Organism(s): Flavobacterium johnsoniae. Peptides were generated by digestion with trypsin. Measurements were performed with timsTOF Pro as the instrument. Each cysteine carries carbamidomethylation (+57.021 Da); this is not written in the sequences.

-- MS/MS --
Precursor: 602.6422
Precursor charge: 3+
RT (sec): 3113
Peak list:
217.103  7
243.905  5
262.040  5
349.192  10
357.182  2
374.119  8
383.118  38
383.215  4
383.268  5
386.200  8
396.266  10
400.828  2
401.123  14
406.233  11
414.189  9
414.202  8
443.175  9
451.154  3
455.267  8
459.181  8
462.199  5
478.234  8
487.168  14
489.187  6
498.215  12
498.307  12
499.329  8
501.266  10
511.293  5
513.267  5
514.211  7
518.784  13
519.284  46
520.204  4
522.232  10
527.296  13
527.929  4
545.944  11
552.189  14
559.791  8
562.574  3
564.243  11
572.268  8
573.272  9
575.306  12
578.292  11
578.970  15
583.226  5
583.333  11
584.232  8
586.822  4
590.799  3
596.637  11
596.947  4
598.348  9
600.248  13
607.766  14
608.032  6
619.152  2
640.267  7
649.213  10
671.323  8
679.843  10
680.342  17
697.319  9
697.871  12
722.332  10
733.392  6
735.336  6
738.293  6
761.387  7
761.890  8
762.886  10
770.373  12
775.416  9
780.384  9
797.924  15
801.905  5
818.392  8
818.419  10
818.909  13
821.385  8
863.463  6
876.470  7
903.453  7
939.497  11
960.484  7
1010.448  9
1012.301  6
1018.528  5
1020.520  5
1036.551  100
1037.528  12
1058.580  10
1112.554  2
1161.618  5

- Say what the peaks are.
  y3 383.215; y5 583.333; y6++ 349.192; y8 939.497; y9 1036.551; y9++ 518.784; y13++ 761.387; y14++ 818.419; y14+++ 545.944; y15+++ 578.970; b4 414.202; b7 770.373; y6-NH3 680.342; y9-H2O 1018.528; b6-NH3 640.267; p-H2O+++ 596.637; y13++ isotope 761.890

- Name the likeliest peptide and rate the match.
  AVNEENIPEINSIAHR (0.99)